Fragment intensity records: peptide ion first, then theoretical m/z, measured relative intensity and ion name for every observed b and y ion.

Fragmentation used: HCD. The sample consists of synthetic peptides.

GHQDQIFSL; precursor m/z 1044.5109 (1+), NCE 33
195.088 81 b2+
219.134 1 y2+
323.146 53 b3+
366.202 2 y3+
438.173 58 b4+
566.232 100 b5+
679.316 67 b6+
826.384 18 b7+
913.416 6 b8+
987.489 2 y8+

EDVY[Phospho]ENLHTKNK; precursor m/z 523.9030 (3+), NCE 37
147.113 44 y1+
245.077 36 b2+
261.156 100 y2+
314.182 17 y5++
370.724 10 y6++
389.251 41 y3+
427.746 29 y7++
490.298 91 y4+
492.267 41 y8++
587.175 6 b4+
613.782 97 y9++
627.357 90 y5+
663.316 18 y10++
720.830 4 y11++
740.441 22 y6+
854.484 22 y7+
983.527 13 y8+
1226.557 7 y9+

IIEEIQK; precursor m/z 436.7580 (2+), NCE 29
147.113 9 y1+
227.175 19 b2+
275.171 23 y2+
356.218 2 b3+
388.255 18 y3+
485.261 5 b4+
517.298 15 y4+
646.341 100 y5+
759.425 50 y6+

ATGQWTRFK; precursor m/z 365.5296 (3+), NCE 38
147.113 29 y1+
173.092 15 b2+
276.169 13 y4++
294.181 18 y2+
450.282 26 y3+
551.330 65 y4+
737.409 100 y5+
865.468 9 y6+
922.489 6 y7+

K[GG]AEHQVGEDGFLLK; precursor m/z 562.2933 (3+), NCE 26
147.113 12 y1+
260.197 9 y2+
290.646 2 b4++
314.182 3 b2+
354.675 63 b5++
373.281 5 y3+
404.209 43 b6++
432.720 12 b7++
439.735 2 y8++
443.225 3 b3+
489.269 4 y9++
497.241 10 b8++
520.349 2 y4+
553.298 7 y10++
554.755 7 b9++
577.371 17 y5+
580.284 26 b4+
583.265 5 b10++
621.828 7 y11++
656.799 13 b11++
686.349 15 y12++
692.398 23 y6+
708.342 14 b5+
713.341 13 b12++
721.867 16 y13++
769.884 4 b13++
807.411 5 b6+
821.440 14 y7+
864.432 1 b7+
878.462 100 y8+
977.530 28 y9+
993.475 1 b8+
1105.589 3 y10+
1165.523 2 b10+
1312.592 2 b11+